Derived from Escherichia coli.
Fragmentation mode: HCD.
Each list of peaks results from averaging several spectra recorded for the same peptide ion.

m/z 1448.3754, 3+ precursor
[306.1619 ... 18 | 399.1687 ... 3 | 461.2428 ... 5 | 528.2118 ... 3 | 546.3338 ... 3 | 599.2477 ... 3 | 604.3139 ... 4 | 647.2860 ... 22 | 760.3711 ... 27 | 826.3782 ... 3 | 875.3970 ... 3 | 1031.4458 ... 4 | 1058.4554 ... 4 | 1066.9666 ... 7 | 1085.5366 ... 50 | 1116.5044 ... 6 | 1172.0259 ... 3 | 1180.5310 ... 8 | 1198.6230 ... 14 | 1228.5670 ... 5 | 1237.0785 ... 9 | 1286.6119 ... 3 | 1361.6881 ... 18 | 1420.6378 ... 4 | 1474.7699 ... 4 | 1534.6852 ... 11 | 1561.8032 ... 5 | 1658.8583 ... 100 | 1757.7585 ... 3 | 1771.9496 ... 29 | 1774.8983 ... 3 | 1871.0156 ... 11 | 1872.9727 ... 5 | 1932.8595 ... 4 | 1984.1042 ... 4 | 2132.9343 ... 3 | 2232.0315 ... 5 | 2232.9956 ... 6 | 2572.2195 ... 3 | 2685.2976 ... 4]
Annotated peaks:
306.1619	y2 +MR
647.2860	y5 +PED
760.3711	y6 +I
875.3970	y7 +D
1085.5366	y9 +PL
1198.6230	y10 +L
1361.6881	y11 +Y
1474.7699	y12 +L
1561.8032	y13 +S
1658.8583	y14 +P
1771.9496	y15 +L
1871.0156	y16 +V
1984.1042	y17 +L
604.3139	b6
1420.6378	b13
1534.6852	b14 +N
1932.8595	b17 +PWD
1031.4458	b18++ +E
2132.9343	b19 +A
1066.9666	b19++
1116.5044	b20++ +V
1180.5310	b21++ +Q
1237.0785	b22++ +L
2572.2195	b23 +V
1286.6119	b23++
2685.2976	b24 +L
1058.4554	b19-NH3++
1172.0259	b21-NH3++
1228.5670	b22-NH3++
399.1687	internal PWD
461.2428	internal PSLY
528.2118	internal PWDE
599.2477	internal PWDEA
Sequences that fit:
1. FSAANIWYGHGTDNPWDEAVQLVLPSLYLPLDIPEDMR (99%)
Explained intensity: 93%
Protein match: Ribosomal protein uL3 glutamine methyltransferase (prmB, P39199)
Residues: 27-64
Species: Escherichia coli
Residues the ladder does not order: F1-I6, W7-D13, P15-D17, P30-L31, P34-D36, M37-R38